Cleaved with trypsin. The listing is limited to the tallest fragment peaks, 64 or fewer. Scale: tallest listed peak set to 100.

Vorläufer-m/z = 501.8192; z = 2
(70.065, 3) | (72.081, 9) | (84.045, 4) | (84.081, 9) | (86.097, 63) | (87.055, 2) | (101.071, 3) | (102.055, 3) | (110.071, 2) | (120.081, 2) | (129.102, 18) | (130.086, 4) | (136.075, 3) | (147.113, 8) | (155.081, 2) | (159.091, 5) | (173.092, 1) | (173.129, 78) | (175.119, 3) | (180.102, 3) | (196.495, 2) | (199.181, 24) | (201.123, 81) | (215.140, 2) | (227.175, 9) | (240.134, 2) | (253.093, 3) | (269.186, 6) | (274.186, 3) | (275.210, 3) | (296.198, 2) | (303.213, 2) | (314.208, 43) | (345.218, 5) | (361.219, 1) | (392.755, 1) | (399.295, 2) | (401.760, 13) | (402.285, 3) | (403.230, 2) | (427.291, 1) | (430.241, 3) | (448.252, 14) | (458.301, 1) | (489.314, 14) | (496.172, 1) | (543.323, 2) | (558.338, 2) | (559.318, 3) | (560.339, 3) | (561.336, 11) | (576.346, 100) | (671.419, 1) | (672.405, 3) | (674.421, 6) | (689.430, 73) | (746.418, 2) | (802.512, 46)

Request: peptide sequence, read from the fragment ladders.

Precursor m/z 501.8192, charge 2+, neutral mass 1001.624 Da.

We read the y series from the C-terminus, starting from water plus a proton (19.018):
y1 147.113: +128.095 = K
y2 303.213: +156.100 = R
y3 402.285: +99.072 = V
y4 489.314: +87.029 = S
y5 576.346: +87.032 = S
y6 689.430: +113.084 = L/I
y7 802.512: +113.082 = L/I
Spacing between the final y ion and MH+: 200.12 = possibly L/I + S, or T + V (order not shown)

b fragments, read from the N-terminus, starting with one proton (1.007):
b2 201.123: +200.116 = possibly L/I + S, or T + V (order not shown)
b3 314.208: +113.085 = L/I
b4 427.291: +113.083 = L/I

Partial sequence: (200.116 Da)LLSSVRK. L stands for leucine or isoleucine, which have the same mass.

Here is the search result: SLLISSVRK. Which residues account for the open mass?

Gap 200.116 -> SL (200.116)
Whole peptide: calculated 1001.623 Da, measured 1001.624.

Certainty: 99%
Marked peaks:
- y5, 576.346
- b2, 201.123
- a2, 173.129
- y6, 689.430
- imm L/I, 86.097
- y7, 802.512
- b3, 314.208
- internal LL-CO, 199.181
- y1-H2O, 129.102
- y4, 489.314
- y7 2+, 401.760
- imm V, 72.081
- internal LL, 227.175
- imm K-NH3, 84.081
- y1, 147.113
- y6 2+, 345.218
- y1-NH3, 130.086
- y3, 402.285
- y5-NH3, 559.318
- y6-NH3, 672.405
- internal SSVR, 430.241
- y5-H2O, 558.338
- b3-H2O, 296.198
- y2, 303.213
- a4, 399.295
- y6-H2O, 671.419
- b4, 427.291
- y8 2+, 458.301
- y7-H2O 2+, 392.755